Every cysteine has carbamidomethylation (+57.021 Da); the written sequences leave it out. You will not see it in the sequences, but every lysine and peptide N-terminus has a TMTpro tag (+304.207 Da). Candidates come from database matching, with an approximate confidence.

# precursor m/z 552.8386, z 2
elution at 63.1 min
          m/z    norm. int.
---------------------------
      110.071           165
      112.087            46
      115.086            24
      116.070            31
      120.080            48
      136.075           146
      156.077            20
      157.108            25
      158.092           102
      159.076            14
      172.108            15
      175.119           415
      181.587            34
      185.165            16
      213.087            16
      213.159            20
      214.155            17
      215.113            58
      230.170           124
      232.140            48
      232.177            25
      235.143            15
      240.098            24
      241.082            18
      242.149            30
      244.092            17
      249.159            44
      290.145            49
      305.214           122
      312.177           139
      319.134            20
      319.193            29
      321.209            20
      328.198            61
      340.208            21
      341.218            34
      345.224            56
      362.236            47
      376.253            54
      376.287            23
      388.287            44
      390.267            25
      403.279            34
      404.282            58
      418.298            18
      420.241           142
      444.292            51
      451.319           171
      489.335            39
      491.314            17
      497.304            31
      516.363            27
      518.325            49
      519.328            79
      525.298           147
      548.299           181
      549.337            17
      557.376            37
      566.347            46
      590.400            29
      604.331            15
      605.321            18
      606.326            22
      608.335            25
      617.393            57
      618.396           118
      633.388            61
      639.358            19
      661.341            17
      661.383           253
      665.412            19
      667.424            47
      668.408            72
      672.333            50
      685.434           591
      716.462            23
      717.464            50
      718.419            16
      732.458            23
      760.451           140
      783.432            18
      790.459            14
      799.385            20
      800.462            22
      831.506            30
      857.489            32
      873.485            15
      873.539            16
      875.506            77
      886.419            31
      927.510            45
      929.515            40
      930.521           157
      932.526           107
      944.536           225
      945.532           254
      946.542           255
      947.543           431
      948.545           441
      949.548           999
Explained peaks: 175.119 is y1 | 232.140 is y2 | 345.224 is y3 | 444.292 is y4 | 557.376 is y5 | 685.434 is y6 | 420.241 is b1 | 548.299 is b2 | 661.383 is b3 | 760.451 is b4 | 873.539 is b5 | 157.108 is y1-H2O | 158.092 is y1-NH3 | 215.113 is y2-NH3 | 328.198 is y3-NH3 | 668.408 is y6-NH3 | 633.388 is a3 | 732.458 is a4 | 341.218 is QLV internal | 112.087 is imm R-NH3 | 305.214 is tag ion
Sequence: DQLVLGR
How sure: secure
Molecular formula: C42[13C]7H86N12[15N]2O14
Share of listed intensity explained: 30%
Backbone bonds with an ion: 6 of 6
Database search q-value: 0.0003
Precursor neutral mass: 1103.663 Da
Order not fixed by the main ion series: none

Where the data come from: Species sampled: Mus musculus. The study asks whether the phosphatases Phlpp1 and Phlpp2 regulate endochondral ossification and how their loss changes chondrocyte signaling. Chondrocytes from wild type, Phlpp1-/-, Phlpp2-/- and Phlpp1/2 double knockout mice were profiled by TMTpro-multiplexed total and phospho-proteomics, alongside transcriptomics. Sample conditions: material: chondrocytes; extract: total protein (unenriched); fraction: 02. Digestion was done with trypsin. The peptides were measured on Orbitrap Fusion Lumos.